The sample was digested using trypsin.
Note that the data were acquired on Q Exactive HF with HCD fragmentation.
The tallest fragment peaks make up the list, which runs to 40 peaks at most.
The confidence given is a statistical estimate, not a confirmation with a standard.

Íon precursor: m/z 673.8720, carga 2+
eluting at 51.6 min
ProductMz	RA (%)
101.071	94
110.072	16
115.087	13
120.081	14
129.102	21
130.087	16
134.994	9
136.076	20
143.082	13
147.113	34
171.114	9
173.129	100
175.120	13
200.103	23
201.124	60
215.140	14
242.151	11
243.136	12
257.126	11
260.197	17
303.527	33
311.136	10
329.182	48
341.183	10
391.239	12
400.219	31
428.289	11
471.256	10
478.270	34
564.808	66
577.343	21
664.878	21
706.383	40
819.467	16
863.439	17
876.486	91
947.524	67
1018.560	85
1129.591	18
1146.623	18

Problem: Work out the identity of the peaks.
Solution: y1 +K (147.113); y2 +I (260.197); y3 +M (391.239); y4 +S (478.270); y5 +V (577.343); y6 +E (706.383); y7 +L (819.467); y8 +G (876.486); y9 +A (947.524); y10 +A (1018.560); y11 +Q (1146.623); b2 +SL (201.124); b3 +Q (329.182); b4 +A (400.219); b5 +A (471.256); y1-H2O (129.102); y1-NH3 (130.087); y11-NH3 (1129.591); y11-H2O^2+ (564.808); a2 (173.129); int AA-CO (115.087); int AA (143.082); int GL (171.114); int QA (200.103); int LE-CO (215.140); int LQ (242.151); int LE (243.136); immonium Q (101.071)

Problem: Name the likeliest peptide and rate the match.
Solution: SLQAAGLEVSMIK, 0.99